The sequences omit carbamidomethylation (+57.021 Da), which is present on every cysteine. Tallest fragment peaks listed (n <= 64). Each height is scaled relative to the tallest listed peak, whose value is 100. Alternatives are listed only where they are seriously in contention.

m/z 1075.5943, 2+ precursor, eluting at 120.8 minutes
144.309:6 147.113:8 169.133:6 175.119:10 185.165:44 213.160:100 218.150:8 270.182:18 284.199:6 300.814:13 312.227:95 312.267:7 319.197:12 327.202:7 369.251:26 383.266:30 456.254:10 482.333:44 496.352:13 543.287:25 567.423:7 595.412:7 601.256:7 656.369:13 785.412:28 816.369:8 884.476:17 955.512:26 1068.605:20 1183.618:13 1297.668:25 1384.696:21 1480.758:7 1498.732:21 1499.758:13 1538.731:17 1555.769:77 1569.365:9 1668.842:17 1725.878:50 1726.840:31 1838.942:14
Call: VIVIGIGNSGGDLAVEISHTAK
Assignment confidence: 0.99
Lower-ranked matches: none
Modifications: none
Formula: C94H160N26O31
Theoretical neutral mass: 2149.1743 Da
Precursor error: -0.1 ppm
Intensity explained: 83%
Bond coverage: 19 of 21
Protein: Flavin-containing monooxygenase 5 (Fmo5, Q8K4C0)
Location: 188-209
Species: Rattus norvegicus
Precursor neutral mass: 2149.174 Da
Order taken from the database: V1-I2
Assignments:
y1 147.113
a2 185.165
b2 213.160
y2 218.150
internal-VIG 270.182
b3 312.227
y3 319.197
internal-IVIG 383.266
y4 456.254
b5 482.333
y5 543.287
a6 567.423
b6 595.412
y6 656.369
y7 785.412
y8 884.476
y9 955.512
y10 1068.605
y11 1183.618
y13 1297.668
y14 1384.696
y15-H2O 1480.758
y15 1498.732
y16-NH3 1538.731
y16 1555.769
y17 1668.842
y18 1725.878
y19 1838.942

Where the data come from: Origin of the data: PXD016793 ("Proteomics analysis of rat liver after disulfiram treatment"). The sample under study is from Rattus norvegicus. Sample conditions: strain: Sprague-Dawley; material: liver; treatment: none (standard diet alone); dose: 0 mg/kg body weight; medium: standard diet; time: 12 weeks. Peptides were produced with trypsin as the protease. The peptide ions were fragmented by HCD; the mass spectrometer was Q Exactive.